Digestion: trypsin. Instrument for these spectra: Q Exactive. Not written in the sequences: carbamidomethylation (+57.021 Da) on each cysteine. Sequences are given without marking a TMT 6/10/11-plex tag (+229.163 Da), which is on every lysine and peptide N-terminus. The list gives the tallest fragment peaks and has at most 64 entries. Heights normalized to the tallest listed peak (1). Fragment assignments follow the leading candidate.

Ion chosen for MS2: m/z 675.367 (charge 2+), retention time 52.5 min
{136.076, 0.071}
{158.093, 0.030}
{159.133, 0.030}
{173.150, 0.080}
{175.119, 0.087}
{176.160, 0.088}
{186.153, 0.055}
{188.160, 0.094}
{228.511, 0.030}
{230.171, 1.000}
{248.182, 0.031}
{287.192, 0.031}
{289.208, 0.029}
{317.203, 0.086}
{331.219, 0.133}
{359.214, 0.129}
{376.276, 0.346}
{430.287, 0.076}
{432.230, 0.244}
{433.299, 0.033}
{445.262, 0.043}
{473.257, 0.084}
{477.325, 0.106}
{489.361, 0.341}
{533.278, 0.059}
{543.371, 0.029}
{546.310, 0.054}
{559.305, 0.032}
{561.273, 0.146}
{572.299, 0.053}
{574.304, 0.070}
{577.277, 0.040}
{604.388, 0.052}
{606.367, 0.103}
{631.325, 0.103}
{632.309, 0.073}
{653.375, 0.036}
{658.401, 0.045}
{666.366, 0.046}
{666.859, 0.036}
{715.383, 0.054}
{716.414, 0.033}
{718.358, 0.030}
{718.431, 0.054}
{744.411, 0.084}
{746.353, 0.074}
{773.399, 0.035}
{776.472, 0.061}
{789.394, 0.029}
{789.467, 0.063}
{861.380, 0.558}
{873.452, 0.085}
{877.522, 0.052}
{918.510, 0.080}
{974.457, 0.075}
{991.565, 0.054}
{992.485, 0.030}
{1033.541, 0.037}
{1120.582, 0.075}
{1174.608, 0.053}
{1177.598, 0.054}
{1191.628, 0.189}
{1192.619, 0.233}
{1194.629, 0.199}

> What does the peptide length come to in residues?
Number of residues: 8.

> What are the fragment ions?
376.28 y1, 489.36 y2, 604.39 y3, 718.43 y4, 789.47 y5, 918.51 y6, 1033.54 y7, 317.20 b1, 432.23 b2, 561.27 b3, 632.31 b4, 746.35 b5, 861.38 b6, 974.46 b7, 289.21 a1, 533.28 a3, 718.36 a5, 666.37 precursor-H2O²⁺, 666.86 precursor-NH3²⁺, 230.17 intact tag

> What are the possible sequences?
SDEANDIK
Estimated probability: 99%

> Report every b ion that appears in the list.
b1, b2, b3, b4, b5, b6 and b7.

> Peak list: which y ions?
y1, y2, y3, y4, y5, y6 and y7.

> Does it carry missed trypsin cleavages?
No, none.